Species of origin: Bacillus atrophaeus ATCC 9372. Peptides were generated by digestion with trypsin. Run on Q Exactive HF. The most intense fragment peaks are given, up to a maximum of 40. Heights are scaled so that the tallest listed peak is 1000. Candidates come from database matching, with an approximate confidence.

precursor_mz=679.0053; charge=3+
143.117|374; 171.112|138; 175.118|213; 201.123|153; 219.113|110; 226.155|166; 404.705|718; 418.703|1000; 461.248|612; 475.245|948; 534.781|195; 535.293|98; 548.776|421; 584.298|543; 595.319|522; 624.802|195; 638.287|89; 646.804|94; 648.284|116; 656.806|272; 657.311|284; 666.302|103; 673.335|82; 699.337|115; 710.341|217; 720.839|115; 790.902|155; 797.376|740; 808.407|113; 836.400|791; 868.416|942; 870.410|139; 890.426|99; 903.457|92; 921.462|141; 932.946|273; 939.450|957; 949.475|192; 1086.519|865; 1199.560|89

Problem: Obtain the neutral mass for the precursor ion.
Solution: That works out to 2033.994 Da: (m/z − 1.00728) × 3.

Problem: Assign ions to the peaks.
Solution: 175.118 = y(1) +R, 595.319 = y(5), 710.341 = y(6) +D, 797.376 = y(7) +S, 868.416 = y(8) +A, 939.450 = y(9) +A, 1086.519 = y(10) +F, 932.946 = y(16)++, 171.112 = b(2) +AV, 699.337 = b(6), 836.400 = b(7) +H, 418.703 = b(7)++, 949.475 = b(8) +L, 475.245 = b(8)++, 548.776 = b(9)++ +F, 584.298 = b(10)++ +A, 720.839 = b(13)++ +ASD, 143.117 = a(2), 808.407 = a(7), 673.335 = precursor-NH3+++, 219.113 = internal FA

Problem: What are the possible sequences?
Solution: AVQERDHLFAASDTTAFR (confident)

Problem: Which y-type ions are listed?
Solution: y1, y5, y6, y7, y8, y9, y10 and y16.

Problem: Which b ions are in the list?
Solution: b2, b6, b7, b8, b9, b10 and b13.

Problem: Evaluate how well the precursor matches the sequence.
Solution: The calculated m/z equals 679.0046; accordingly, the error equals +1.1 ppm.

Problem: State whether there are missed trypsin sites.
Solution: 1; cleavage was missed after R5.